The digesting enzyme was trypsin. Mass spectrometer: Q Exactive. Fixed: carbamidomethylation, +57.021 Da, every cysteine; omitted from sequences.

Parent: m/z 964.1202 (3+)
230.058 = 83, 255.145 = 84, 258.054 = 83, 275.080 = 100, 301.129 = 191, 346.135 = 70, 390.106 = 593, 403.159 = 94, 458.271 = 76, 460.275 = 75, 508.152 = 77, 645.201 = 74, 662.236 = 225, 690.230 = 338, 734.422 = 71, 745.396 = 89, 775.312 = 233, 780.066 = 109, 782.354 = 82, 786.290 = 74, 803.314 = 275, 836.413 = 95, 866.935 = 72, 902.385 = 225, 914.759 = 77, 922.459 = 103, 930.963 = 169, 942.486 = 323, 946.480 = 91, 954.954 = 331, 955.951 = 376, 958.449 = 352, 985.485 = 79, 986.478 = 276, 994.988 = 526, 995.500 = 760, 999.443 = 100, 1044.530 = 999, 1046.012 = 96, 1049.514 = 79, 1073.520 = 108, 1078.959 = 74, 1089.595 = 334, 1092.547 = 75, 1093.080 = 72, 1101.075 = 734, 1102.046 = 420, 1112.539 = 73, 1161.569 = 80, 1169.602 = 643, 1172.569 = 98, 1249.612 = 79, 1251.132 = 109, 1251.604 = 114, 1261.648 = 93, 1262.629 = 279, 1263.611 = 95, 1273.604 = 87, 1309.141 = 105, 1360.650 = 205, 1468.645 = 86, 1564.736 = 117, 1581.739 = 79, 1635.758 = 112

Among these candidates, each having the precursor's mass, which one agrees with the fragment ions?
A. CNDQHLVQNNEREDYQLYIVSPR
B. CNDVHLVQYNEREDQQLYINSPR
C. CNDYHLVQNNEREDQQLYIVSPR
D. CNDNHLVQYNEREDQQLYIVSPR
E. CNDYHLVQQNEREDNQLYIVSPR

Option E: CNDYHLVQQNEREDNQLYIVSPR. Number of matched b and y ions: 6 for A, 3 for B, 14 for C, 6 for D and 17 for E.

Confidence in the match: high, 99%
Ions assigned:
y2-NH3 255.145
b2-NH3 258.054
b2 275.080
internal YH 301.129
b3 390.106
y4 458.271
a5 662.236
b5 690.230
y6 734.422
y12^2+ 745.396
b6-NH3 786.290
b6 803.314
y14^2+ 866.935
b7 902.385
y15-NH3^2+ 922.459
y15^2+ 930.963
precursor-NH3^3+ 958.449
y16-NH3^2+ 986.478
y16^2+ 994.988
y17^2+ 1044.530
b17^2+ 1078.959
y9 1089.595
y18-NH3^2+ 1092.547
y18^2+ 1101.075
y19^2+ 1169.602
y20^2+ 1251.132